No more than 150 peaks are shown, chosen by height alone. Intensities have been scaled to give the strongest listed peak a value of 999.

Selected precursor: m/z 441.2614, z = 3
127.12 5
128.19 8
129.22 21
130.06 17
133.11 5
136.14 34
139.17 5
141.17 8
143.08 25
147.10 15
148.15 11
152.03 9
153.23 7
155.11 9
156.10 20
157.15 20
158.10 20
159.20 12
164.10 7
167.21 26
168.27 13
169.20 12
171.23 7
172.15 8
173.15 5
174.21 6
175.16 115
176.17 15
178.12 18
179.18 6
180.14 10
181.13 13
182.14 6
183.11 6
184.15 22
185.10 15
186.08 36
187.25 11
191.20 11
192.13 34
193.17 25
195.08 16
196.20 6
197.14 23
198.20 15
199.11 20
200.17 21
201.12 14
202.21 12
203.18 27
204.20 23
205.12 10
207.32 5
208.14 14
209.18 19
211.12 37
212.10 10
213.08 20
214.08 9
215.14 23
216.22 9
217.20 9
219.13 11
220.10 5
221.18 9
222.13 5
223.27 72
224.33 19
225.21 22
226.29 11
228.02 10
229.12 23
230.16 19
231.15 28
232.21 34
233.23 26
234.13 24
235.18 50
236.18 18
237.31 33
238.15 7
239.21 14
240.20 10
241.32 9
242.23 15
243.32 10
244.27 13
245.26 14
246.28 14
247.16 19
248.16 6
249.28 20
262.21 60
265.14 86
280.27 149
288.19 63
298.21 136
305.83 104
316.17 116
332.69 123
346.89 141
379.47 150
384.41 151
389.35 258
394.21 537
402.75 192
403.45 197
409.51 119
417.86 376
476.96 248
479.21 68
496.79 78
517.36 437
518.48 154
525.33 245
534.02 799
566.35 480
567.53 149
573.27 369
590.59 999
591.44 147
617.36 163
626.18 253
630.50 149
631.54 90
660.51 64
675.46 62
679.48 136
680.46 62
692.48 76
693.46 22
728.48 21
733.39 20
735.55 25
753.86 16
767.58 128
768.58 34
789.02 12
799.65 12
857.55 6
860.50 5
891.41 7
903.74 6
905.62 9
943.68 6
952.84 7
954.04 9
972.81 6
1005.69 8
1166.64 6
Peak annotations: {"175.16": "y1", "288.19": "y2", "389.35": "y3", "517.36": "y4", "630.50": "y5", "316.17": "y5^2", "767.58": "y6", "384.41": "y6^2", "476.96": "y7^2", "534.02": "y8^2", "590.59": "y9^2", "394.21": "y9^3", "626.18": "y10^2", "417.86": "y10^3", "143.08": "b2", "692.48": "b6", "346.89": "b6^2", "403.45": "b7^2", "157.15": "y1-H2O", "675.46": "b6-NH3", "518.48": "y4 13C", "693.46": "b6 13C", "768.58": "y6 13C"}
Proposed sequence: AAINK[Carbamidomethyl]HIQTLR (confidence 80%); else AAINKH[Carbamidomethyl]IQTLR (confidence 10%)
Localization is not certain.
Source protein: Bifunctional ligase/repressor BirA (birA, P06709); Protein's organism: Escherichia coli

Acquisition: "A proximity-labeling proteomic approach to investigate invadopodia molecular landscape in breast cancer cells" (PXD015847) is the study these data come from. Origin (species): Homo sapiens. Sample details: strain: MDA-MB-231; material: cells; extract: avidin pulldown of biotinylated proteins. Proteins were cut into peptides with trypsin. Spectra from LTQ Orbitrap Velos. MS2 resolution: low (0.5 m/z tolerance).